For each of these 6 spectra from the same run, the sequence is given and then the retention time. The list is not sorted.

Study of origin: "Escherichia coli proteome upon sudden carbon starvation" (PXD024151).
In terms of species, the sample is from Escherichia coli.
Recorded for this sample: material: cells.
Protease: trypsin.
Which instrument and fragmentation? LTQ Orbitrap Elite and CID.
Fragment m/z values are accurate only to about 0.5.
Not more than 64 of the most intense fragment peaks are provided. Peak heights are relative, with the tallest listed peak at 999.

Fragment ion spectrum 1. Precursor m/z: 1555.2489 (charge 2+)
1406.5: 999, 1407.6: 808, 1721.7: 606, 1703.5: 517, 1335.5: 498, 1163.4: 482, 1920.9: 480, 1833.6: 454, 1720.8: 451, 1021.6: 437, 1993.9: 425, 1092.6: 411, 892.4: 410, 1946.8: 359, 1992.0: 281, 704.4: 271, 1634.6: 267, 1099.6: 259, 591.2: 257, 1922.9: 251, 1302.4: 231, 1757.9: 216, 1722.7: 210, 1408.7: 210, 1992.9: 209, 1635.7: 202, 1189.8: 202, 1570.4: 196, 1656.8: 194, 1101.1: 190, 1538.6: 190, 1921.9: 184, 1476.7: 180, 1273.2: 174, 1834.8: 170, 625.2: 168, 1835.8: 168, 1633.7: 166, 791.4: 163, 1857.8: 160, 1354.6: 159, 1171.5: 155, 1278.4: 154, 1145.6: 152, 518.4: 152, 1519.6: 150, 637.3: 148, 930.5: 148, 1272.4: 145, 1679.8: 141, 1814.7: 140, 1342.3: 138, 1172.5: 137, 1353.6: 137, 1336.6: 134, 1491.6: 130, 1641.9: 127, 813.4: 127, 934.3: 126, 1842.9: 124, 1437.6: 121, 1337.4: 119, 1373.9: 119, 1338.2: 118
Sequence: TQFMGPEGVGNASLSNIAGDAAEGMLVTM[Oxidation]PK
Assignment confidence: 90%
Alternative assignments: TQFMGPEGVGNASLSNIAGDAAEGM[Oxidation]LVTMPK, 10%
Ion assignments (first sequence):
ion	m/z
y5	591.2
y6	704.4
b7	791.4
y8	892.4
b9-NH3	930.5
y9	1021.6
y10	1092.6
y11	1163.4
b12-H2O	1171.5
y26++	1273.2
y12	1278.4
y13	1335.5
y13 13C	1336.6
y14	1406.5
y14 13C	1407.6
b15	1476.7
y15	1519.6
y16	1633.7
b17	1703.5
y17	1720.8
b19-NH3	1814.7
y18	1833.6
y18 13C	1834.8
y19	1920.9
y19 13C	1921.9
b20	1946.8
y20	1992.0
y20 13C	1992.9
Eluted at 140.2 min

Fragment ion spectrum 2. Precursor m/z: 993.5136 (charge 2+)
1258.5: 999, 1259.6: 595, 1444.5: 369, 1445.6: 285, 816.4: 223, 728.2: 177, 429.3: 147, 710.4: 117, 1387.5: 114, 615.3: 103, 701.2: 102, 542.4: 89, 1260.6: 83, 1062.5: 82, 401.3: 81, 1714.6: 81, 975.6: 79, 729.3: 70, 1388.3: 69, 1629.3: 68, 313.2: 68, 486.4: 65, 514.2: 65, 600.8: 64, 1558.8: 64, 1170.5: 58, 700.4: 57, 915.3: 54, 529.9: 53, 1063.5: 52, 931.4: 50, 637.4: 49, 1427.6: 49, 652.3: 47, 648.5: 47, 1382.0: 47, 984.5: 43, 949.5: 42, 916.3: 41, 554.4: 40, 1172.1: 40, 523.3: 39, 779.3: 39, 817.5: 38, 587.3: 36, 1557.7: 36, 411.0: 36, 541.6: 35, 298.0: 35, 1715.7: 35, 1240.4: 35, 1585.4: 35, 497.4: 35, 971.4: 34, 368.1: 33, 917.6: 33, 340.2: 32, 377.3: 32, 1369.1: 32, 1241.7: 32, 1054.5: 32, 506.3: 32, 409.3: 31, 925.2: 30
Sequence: LLMAIGEPVM[Oxidation]VDTAQEPR
Assignment confidence: 99%
Ion assignments:
ion	m/z
b3-H2O	340.2
y3 or a4	401.3
b4	429.3
b5	542.4
a7	700.4
y6	701.2
b7-H2O	710.4
b7	728.2
b7 13C	729.3
y14++	779.3
y7	816.4
y7 13C	817.5
y8	915.3
precursor-H2O++	984.5
y9	1062.5
y9 13C	1063.5
b11	1170.5
y11	1258.5
y11 13C	1259.6
y12	1387.5
y12 13C	1388.3
y13-NH3	1427.6
y13	1444.5
y13 13C	1445.6
y14	1557.7
b16	1714.6
b16 13C	1715.7
Eluted at 110.9 min

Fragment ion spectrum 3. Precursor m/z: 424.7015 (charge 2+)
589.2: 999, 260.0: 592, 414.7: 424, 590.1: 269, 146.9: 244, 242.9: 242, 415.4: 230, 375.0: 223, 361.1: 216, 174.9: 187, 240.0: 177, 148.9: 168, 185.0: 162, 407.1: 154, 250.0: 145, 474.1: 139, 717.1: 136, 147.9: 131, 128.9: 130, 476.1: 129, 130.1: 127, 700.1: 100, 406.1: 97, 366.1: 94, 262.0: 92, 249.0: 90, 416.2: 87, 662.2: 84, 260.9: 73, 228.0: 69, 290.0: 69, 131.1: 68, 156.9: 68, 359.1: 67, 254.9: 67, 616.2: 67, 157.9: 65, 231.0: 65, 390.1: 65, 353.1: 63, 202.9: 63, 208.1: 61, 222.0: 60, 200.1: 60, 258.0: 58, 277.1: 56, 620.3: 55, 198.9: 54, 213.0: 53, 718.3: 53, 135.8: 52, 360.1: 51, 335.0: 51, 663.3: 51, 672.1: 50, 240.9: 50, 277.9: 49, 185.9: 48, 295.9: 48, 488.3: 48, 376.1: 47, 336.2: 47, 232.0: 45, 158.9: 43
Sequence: MQDIADR
Assignment confidence: 99%
Ion assignments:
ion	m/z
y1	174.9
b2-NH3	242.9
b2	260.0
y2	290.0
y6++	359.1
y3	361.1
b3	375.0
b3 13C	376.1
y4	474.1
y5	589.2
y5 13C	590.1
y6	717.1
y6 13C	718.3
Eluted at 24.4 min

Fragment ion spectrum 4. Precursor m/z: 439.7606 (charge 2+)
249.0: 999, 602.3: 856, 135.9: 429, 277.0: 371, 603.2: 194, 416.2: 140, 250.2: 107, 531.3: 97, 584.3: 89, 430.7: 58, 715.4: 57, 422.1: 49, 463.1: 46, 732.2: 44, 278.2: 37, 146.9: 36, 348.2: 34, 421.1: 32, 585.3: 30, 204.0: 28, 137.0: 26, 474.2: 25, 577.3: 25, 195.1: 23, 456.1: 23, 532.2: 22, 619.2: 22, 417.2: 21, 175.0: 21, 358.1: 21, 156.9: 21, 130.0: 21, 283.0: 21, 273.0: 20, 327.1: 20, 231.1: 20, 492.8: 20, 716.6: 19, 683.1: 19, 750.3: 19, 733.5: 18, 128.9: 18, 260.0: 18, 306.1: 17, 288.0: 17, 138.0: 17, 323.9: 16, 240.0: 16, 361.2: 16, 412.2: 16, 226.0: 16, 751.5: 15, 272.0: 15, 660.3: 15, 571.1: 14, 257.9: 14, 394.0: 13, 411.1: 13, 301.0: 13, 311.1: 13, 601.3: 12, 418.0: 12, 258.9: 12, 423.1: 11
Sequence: YLADRLK
Assignment confidence: 99%
Ion assignments:
ion	m/z
y1-NH3	130.0
a2	249.0
b2	277.0
b3	348.2
y3	416.2
y3 13C	417.2
precursor-H2O++	430.7
b4	463.1
y4	531.3
y4 13C	532.2
y5-H2O	584.3
y5	602.3
y5 13C	603.2
b5	619.2
b6	732.2
Eluted at 32.7 min

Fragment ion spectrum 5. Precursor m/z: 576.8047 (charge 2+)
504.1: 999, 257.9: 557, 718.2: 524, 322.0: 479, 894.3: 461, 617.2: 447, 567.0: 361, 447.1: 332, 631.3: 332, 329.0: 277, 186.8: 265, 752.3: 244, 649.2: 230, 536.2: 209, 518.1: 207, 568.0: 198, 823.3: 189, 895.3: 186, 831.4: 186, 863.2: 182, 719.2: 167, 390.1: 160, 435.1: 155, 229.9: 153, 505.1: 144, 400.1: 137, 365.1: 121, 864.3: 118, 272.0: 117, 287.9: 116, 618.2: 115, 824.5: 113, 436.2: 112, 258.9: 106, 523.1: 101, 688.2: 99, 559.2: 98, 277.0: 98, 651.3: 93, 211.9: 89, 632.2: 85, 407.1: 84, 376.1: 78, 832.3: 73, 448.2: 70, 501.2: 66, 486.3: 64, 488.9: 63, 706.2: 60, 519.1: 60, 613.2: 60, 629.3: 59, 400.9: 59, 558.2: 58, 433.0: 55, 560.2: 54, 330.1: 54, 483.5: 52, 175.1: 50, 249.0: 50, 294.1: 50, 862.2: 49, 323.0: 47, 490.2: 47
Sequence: TGYLTLGGSQR
Assignment confidence: 99%
Ion assignments:
ion	m/z
y1	175.1
a3	294.1
b3	322.0
y3	390.1
a4	407.1
b4	435.1
y4	447.1
y4 13C	448.2
y5	504.1
y5 13C	505.1
b5-H2O	518.1
b5-H2O 13C	519.1
b5	536.2
y6	617.2
y6 13C	618.2
b6-H2O	631.3
b6-H2O 13C	632.2
b6	649.2
b7-H2O	688.2
b7	706.2
y7	718.2
y7 13C	719.2
y8	831.4
Eluted at 66.3 min

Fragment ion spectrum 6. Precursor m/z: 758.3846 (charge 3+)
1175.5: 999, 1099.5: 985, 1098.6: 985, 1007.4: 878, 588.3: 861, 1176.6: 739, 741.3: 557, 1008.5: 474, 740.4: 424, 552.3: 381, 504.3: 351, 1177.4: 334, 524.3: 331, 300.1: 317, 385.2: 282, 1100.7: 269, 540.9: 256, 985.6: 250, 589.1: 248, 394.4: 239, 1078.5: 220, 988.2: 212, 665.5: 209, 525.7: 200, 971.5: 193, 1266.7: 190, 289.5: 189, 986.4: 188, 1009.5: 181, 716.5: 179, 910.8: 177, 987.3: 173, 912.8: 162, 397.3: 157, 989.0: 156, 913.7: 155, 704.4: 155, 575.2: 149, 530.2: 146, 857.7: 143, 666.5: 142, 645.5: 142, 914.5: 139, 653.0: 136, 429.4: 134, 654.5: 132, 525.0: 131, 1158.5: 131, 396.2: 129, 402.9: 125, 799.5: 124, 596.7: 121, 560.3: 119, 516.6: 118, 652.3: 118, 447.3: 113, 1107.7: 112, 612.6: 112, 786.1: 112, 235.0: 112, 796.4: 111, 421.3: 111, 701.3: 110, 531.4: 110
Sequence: GELFGAKGPQLPAPNMLMMDR
Assignment confidence: 99%
Ion assignments:
ion	m/z
b3	300.1
y3	421.3
b9++ or b4-H2O	429.4
b4	447.3
b5	504.3
b11-H2O++	540.9
y4	552.3
b6	575.2
y10++	588.3
y5	665.5
y14++	786.1
y6	796.4
b9	857.7
b10	985.6
y8	1007.4
y8 13C	1008.5
y9	1078.5
b11	1098.6
y10	1175.5
y10 13C	1176.6
b13	1266.7
Eluted at 132.9 min